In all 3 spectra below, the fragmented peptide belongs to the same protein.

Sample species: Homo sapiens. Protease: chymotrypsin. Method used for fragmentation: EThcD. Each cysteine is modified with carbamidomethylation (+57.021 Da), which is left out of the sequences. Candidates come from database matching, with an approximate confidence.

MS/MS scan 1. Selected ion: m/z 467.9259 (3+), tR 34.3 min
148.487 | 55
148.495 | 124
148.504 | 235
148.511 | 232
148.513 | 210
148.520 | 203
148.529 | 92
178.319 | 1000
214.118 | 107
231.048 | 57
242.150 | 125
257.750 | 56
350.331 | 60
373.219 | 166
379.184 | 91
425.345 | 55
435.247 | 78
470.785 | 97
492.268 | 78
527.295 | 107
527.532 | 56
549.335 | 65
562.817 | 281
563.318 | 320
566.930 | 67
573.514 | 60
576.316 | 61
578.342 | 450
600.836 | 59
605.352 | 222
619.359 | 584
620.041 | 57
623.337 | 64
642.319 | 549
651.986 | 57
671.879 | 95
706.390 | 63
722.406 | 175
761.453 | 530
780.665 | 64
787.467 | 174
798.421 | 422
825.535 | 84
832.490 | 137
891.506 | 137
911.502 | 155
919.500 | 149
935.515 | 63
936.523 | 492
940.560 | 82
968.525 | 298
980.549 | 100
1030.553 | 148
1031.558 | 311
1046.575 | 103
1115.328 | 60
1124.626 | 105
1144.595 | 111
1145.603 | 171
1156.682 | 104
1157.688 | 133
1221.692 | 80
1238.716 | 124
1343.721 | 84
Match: LQNGPDRIGRLY
Estimated probability: 99%
Peak labels: 1046.575 is y9, 435.247 is z3 +RLY, 492.268 is z4 +G, 605.352 is z5 +I, 761.453 is z6 +R, 1030.553 is z9 +GPD, 1144.595 is z10 +N, 242.150 is b2 +LQ, 373.219 is c3 +LQN, 527.295 is c5 +GP, 642.319 is c6 +D, 798.421 is c7 +R, 911.502 is c8 +I, 968.525 is c9 +G, 1124.626 is c10 +R, 562.817 is c10²⁺, 619.359 is c11²⁺ +L, 1031.558 is z9+H, 1145.603 is z10+H, 563.318 is c10²⁺ M+1

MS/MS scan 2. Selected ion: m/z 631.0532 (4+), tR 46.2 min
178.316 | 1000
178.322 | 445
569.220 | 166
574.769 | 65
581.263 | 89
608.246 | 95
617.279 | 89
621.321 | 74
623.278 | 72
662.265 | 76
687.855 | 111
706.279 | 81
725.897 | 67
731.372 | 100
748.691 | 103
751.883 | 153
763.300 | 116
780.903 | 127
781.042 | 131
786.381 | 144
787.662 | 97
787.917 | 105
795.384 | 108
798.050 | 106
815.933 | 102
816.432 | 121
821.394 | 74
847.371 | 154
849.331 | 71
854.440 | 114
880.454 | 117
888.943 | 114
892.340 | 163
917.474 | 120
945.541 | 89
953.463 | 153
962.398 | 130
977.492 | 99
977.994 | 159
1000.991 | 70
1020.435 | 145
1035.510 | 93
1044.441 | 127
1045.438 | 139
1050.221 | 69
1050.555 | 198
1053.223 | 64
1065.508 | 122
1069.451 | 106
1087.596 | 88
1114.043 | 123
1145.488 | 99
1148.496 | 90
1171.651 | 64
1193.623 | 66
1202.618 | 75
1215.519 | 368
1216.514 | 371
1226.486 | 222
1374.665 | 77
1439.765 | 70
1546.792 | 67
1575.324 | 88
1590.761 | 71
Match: DYASDHGEKKLISVDTEHSNIY
Estimated probability: 99%
Peak labels: 617.279 is z5, 847.371 is z7 +TE, 962.398 is z8 +D, 1148.496 is z10 +SV, 1374.665 is z12 +LI, 751.883 is z13²⁺ +K, 815.933 is z14²⁺ +K, 880.454 is z15²⁺ +E, 977.492 is z17²⁺ +HG, 1114.043 is z20²⁺ +ASD, 569.220 is c5, 706.279 is c6 +H, 763.300 is c7 +G, 892.340 is c8 +E, 1020.435 is c9 +K, 574.769 is c10²⁺ +K, 687.855 is c12²⁺ +LI, 731.372 is c13²⁺ +S, 780.903 is c14²⁺ +V, 888.943 is c16²⁺ +DT, 953.463 is c17²⁺ +E, 1065.508 is c19²⁺ +HS, 748.691 is c20³⁺ +N, 786.381 is c21³⁺ +I, 821.394 is b15-NH3²⁺, 816.432 is z14²⁺ M+1, 977.994 is z17²⁺ M+1

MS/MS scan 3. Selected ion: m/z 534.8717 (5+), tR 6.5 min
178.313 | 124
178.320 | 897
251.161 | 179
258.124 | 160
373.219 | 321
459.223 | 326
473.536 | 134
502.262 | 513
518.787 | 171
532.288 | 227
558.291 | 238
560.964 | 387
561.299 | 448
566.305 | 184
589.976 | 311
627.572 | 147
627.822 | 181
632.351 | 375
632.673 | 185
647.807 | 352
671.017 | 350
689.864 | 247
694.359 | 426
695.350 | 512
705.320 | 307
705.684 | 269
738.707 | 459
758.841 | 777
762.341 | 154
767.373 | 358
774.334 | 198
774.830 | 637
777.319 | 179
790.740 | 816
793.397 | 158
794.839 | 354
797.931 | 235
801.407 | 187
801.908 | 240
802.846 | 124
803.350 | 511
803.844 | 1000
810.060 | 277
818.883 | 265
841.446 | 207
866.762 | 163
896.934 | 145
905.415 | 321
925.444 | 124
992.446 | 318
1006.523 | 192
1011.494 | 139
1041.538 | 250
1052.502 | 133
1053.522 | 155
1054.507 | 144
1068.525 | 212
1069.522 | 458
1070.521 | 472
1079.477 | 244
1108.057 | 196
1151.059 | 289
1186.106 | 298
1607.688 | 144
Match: QVQECNKSSSKDNIRGKHVRHY
Estimated probability: 99%
Peak labels: 566.305 is y14³⁺, 459.223 is z3 +RHY, 558.291 is z4 +V, 695.350 is z5 +H, 518.787 is z8²⁺ +RGK, 632.351 is z10²⁺ +NI, 689.864 is z11²⁺ +D, 560.964 is z14³⁺ +SSK, 589.976 is z15³⁺ +S, 632.673 is z16³⁺ +K, 373.219 is c3 +QVQ, 502.262 is c4 +E, 561.299 is z14³⁺ M+1

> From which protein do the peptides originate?
Ceruloplasmin (CP, P00450).

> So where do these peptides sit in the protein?
DYASDHGEKKLISVDTEHSNIY (34-55), LQNGPDRIGRLY (56-67), QVQECNKSSSKDNIRGKHVRHY (353-374).

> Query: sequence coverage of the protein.
Of the 1065 residues in the protein, the peptides cover 56, or 5%.